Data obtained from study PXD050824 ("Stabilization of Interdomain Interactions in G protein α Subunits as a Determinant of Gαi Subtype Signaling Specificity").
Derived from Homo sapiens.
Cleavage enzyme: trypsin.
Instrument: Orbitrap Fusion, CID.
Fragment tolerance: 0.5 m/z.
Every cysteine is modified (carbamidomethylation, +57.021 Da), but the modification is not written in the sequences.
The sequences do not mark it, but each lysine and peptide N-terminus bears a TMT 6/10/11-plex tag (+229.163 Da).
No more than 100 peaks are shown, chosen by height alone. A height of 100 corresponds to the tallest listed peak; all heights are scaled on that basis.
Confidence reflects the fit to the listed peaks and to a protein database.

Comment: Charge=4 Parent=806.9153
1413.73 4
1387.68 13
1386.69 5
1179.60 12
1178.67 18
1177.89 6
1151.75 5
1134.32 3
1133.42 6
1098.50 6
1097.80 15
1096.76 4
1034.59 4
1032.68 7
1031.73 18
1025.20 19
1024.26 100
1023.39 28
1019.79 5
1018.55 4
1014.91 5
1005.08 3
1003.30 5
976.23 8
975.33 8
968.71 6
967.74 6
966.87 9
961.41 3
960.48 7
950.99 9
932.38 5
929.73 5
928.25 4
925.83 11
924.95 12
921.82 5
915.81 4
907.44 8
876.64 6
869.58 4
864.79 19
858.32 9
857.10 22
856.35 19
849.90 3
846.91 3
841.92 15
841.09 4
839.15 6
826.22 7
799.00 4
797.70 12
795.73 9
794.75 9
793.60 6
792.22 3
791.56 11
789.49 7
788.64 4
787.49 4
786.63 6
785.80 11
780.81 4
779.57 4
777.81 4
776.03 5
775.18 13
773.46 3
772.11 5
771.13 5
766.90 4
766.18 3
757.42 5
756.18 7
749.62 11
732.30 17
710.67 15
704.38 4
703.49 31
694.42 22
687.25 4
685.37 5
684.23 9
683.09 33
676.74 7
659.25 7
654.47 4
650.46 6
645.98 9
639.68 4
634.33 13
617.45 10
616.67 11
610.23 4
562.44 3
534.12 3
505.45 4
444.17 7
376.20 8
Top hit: VN(+0.98)GTTPCAFPTHYEEALKDEEK
Probability correct: 95%
Alternatives: n/a
Modified residues: deamidation on N2
Elemental formula: C134[13C]12H225N30[15N]3O46S
Share of listed intensity explained: 41%
Backbone bonds with an ion: 11 of 21
Protein match: Melanoma-associated antigen B2 (MAGEB2, O15479)
Protein positions: 295-316
Observed mass: 3223.632 Da
Residues whose order the peaks leave open: V1-T5, P6-C7, P10-T11, H12-Y13, A16-K18, E21-K22
Ions assigned:
505.45: y2
634.33: y3
645.98: y7++
683.09: y13+++
703.49: b5
704.38: b5 isotope
710.67: y8++
732.30: y14+++ or y4-NH3
749.62: y4
775.18: y9++
839.15: b13++
864.79: b19+++
924.95: y11++
960.48: b7
961.41: b7 isotope
1024.26: y13++
1031.73: b8
1032.68: b8 isotope
1097.80: y14++
1133.42: y15++
1178.67: b9
1179.60: b9 isotope